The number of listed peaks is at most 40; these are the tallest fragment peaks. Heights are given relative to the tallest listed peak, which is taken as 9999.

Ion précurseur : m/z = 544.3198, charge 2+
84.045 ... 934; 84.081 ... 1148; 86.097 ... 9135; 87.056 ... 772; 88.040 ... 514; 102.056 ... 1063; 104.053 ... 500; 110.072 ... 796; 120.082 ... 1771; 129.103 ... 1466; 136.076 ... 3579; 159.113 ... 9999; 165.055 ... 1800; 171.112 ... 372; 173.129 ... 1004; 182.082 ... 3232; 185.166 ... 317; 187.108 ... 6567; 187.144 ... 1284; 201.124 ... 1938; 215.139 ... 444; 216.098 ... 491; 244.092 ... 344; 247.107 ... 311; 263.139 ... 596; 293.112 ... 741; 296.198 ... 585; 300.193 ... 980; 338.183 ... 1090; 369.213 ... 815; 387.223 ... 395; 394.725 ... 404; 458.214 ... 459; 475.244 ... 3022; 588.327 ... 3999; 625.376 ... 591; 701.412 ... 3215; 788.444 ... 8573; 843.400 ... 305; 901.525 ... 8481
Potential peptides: {"SVLSLLHRY": "99%"}
Modified residues: none; Elemental formula: C50H82N14O13; Bonds covered: 7 of 8; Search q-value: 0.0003; Measured neutral mass: 1086.625 Da
Peaks accounted for: imm. L/I at 86.10 | imm. H at 110.07 | imm. Y at 136.08 | a2 at 159.11 | internal-LS-CO at 173.13 | y1 at 182.08 | b2 at 187.11 | internal-LS at 201.12 | b3 at 300.19 | y2 at 338.18 | b4-H2O at 369.21 | b4 at 387.22 | y6++ at 394.73 | y3-NH3 at 458.21 | y3 at 475.24 | y4 at 588.33 | y5 at 701.41 | y6 at 788.44 | y7 at 901.53

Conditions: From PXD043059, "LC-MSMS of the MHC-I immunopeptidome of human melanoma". Species sampled: Homo sapiens. The sample: extract: MHC class I immunoprecipitated peptides. The workflow contained no protease digestion step. The instrument in this experiment was orbitrap.